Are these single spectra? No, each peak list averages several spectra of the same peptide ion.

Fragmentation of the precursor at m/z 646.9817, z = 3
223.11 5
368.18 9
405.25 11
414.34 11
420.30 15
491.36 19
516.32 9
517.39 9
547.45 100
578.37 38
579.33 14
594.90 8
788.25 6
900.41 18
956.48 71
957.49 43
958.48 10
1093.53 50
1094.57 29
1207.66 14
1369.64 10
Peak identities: 420.30 [y4], 491.36 [y5], 578.37 [y6], 956.48 [y10], 1093.53 [y11], 547.45 [y11 2+], 1369.64 [y13], 594.90 [y12-H2O 2+], 579.33 [y6 M+1], 957.49 [y10 M+1], 1094.57 [y11 M+1]
Best match: AEQQLYIHGGYTSATSGR
Estimated confidence: 90%
PTMs: none; Chemical formula: C83H127N25O29; Theoretical neutral mass: 1937.9232 Da; Share of listed intensity explained: 80%; Bonds covered: 6 of 17; Protein's organism: Escherichia coli; Order not shown by the fragments: A1-L5, Y6-I7, G9-T12, T15-R18

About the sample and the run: The sample under study is from Escherichia coli. The technique used to fragment the peptides was HCD. Fragments were measured at unit resolution, so match them within 0.5 m/z.